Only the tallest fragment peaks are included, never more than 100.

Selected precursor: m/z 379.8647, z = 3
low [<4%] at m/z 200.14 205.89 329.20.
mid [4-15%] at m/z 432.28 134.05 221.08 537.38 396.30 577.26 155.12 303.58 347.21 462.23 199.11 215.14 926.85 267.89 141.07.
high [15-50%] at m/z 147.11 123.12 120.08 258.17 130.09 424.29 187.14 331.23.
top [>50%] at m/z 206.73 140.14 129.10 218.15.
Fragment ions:
147.11,y1+
218.15,y2+
331.23,y3+
432.28,y4+
347.21,b3+
462.23,b4+
577.26,b5+
129.10,y1-H2O+
200.14,y2-H2O+
329.20,b3-H2O+
120.08,F immonium
Top hit: KFADDETIAK [99%]
Modifications: none
Molecular formula: C50H80N12O18
Error: +0.8 ppm
Intensity explained: 39%
Bonds covered: 7 of 9
Taxon: Pyrococcus furiosus
Neutral mass: 1136.572 Da
Stretches of unproven order: K1-A3

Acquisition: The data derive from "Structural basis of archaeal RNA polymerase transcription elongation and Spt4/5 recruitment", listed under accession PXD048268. Organism: Pyrococcus furiosus. Structure-function study of archaeal RNA polymerase and Spt4/5 in Pyrococcus furiosus. Affinity purification-mass spectrometry compared His-tagged RNA polymerase (rpoD-tagged strain) pulldowns with a His-tag-only control strain to identify interacting proteins, four replicates each. Digested with trypsin. Acquisition instrument: Q Exactive HF.